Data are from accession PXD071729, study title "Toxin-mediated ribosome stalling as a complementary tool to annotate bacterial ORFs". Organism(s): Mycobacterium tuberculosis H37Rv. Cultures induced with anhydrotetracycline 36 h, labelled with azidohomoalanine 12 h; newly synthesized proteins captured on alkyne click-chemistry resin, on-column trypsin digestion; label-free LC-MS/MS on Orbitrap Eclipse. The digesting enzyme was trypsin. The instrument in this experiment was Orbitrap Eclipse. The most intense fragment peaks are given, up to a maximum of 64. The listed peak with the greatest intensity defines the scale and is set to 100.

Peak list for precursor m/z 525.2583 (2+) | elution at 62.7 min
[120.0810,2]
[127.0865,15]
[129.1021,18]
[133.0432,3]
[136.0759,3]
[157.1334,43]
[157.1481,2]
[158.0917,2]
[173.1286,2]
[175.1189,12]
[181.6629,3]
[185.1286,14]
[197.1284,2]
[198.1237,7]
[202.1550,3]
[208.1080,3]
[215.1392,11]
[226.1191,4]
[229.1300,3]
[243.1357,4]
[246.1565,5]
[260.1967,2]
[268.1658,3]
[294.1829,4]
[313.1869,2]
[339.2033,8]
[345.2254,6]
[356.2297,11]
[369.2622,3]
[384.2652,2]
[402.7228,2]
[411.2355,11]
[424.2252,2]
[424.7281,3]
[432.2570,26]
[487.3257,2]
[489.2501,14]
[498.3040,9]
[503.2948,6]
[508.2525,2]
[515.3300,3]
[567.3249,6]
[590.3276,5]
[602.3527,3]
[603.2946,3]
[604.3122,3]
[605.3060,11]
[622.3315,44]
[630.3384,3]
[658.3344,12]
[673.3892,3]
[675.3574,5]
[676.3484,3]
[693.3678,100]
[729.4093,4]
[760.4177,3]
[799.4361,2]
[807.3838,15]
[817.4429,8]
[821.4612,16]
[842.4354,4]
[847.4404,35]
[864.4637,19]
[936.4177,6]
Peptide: LEGFNPGGMK
ID confidence: 0.90
Other possibilities: none found
Modifications: none | Molecular formula: C46H72N12O14S | Calculated monoisotopic mass: 1048.5012 Da | Intensity explained: 12% | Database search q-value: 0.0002 | Source protein: S-sulfocysteine synthase (cysK2, Q79FV4) | Protein's organism: Mycobacterium tuberculosis
Labelled peaks:
y5	489.2501
y6	603.2946
y8	807.3838
y9	936.4177
b2	243.1357
y1-H2O	129.1021
a2	215.1392
imm. F	120.0810
Probably co-isolated: RLVEC(cam)VGSADVQLK, 3+, precursor 525.28. Ions: y2 260.1967, b3 369.2622, y4 487.3257, b4 498.3040, y5 602.3527, b5 658.3344, y6 673.3892, y7 760.4177, y8 817.4429